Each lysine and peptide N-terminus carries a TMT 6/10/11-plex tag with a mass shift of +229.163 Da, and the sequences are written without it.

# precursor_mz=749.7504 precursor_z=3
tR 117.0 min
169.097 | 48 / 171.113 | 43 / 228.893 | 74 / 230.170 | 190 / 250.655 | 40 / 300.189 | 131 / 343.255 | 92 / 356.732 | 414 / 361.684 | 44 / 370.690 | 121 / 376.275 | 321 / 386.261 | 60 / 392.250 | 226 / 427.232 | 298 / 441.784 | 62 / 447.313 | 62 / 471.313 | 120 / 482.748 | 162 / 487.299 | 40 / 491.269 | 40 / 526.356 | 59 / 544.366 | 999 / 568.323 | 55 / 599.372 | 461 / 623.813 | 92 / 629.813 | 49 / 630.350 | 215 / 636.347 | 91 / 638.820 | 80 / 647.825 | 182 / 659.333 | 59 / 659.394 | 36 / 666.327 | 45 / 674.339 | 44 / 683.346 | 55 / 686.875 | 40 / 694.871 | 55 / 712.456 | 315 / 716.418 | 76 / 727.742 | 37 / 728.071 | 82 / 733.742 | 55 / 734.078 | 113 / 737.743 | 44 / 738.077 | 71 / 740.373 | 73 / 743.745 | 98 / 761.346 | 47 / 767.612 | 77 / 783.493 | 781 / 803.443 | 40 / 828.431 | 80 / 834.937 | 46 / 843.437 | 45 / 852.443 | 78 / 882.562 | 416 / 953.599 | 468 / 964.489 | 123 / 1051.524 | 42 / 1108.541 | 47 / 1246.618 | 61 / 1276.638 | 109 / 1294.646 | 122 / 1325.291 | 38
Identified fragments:
169.097: internal-AP
171.113: internal-AV
230.170: intact tag
343.255: b(1)
361.684: y(5)-H2O²⁺
370.690: y(5)²⁺
376.275: y(1)
427.232: y(6)²⁺
447.313: y(2)
471.313: b(2)
482.748: y(7)-H2O²⁺
526.356: y(3)-H2O
544.366: y(3)
599.372: b(3)
638.820: y(11)-H2O²⁺
647.825: y(11)²⁺
666.327: y(4)-NH3
674.339: y(12)-H2O²⁺
683.346: y(4)
712.456: b(4)
740.373: y(5)
743.745: prec-H2O³⁺
783.493: b(5)
882.562: b(6)
953.599: b(7)
964.489: y(7)-H2O
1051.524: y(8)-H2O
1108.541: y(9)-H2O
1276.638: y(11)-H2O
1294.646: y(11)
What it could be: {"IQQLAVAPAGSELGDPAK, carrying an aluminium ion in place of three protons (+23.958 Da) at an undetermined site": "90%"}
Observed mass: 2246.229 Da

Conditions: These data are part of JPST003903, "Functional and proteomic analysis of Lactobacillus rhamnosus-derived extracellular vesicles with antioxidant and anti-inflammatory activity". Sample source (organism): Lacticaseibacillus rhamnosus. The sample: strain: BS-Pro-8 (KCTC 15876BP); material: bacterial vesicles (extracellular vesicles and cell-derived vesicles, pooled); method: TMT 6-plex, nano-LC C18, Orbitrap Exploris 480; tmt channels: extracellular vesicles and cell-derived vesicles. Enzymatic digestion was performed using trypsin. Tandem mass spectra were obtained by HCD.